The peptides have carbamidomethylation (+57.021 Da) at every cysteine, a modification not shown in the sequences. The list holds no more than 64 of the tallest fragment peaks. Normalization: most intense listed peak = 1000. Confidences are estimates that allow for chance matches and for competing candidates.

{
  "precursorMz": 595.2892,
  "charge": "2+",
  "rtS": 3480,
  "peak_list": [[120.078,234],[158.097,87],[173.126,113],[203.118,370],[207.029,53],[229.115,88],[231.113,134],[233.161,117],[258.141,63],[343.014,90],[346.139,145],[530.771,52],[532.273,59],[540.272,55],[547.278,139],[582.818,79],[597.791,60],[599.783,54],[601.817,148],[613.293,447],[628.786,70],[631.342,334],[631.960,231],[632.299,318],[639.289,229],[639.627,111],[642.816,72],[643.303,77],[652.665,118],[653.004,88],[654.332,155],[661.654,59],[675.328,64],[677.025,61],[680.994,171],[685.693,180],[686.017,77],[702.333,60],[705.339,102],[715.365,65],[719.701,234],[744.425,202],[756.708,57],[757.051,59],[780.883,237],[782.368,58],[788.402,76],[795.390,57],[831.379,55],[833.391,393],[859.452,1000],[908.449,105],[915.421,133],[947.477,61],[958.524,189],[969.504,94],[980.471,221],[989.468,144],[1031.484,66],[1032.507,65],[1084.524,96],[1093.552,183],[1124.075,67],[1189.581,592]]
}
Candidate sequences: {"SLGVWDDIER": 0.45, "anything else": 0.55}
Neutral mass: 1188.564 Da
Annotated peaks: y4 (532.273); y6 (833.391); y8 (989.468); b3 (258.141); y7-NH3 (915.421); y9-H2O (1084.524); a2 (173.126); prec (1189.581)

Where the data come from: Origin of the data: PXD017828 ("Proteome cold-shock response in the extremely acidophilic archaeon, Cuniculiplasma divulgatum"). organism=Cuniculiplasma divulgatum. Recorded for this sample: strain: S5 (JCM 30642T); material: cells; medium: modified DSMZ medium 88. For digestion, trypsin was used.